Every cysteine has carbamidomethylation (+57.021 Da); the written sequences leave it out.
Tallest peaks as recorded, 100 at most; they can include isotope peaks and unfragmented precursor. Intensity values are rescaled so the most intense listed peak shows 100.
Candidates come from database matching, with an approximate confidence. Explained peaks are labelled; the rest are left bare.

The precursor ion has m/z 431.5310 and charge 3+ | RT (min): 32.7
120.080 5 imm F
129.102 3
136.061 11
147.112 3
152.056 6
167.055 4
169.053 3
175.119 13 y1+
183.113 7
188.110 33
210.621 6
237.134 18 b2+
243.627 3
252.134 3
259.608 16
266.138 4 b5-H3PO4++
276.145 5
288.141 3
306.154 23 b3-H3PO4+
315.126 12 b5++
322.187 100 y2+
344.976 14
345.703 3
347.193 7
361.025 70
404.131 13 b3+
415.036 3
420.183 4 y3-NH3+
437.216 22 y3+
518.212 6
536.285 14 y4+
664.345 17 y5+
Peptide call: VHS(ph)PQQVDFR (0.99)
Mods: phosphorylation on S3
Monoisotopic mass: 1291.5711 Da
Matched intensity: 54%
Bonds covered: 7 of 9
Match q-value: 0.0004
Protein match: Myosin light chain kinase, smooth muscle (MYLK, Q15746)
Position in protein: 945-954
Precursor neutral mass: 1291.571 Da
Stretches of unproven order: V1-H2, P4-Q5

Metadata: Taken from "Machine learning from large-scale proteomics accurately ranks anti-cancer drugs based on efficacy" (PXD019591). The material is from Homo sapiens. Proteomic and phosphoproteomic profiling of a panel of AML, esophageal and hepatocellular carcinoma cell lines, each grown in three independent cultures, to train a machine learning model that ranks anti-cancer drugs by efficacy. Runs are basal profiles without drug treatment. Sample details: material: cancer cell line. Protease used: trypsin. Instrument of acquisition: Q Exactive Plus.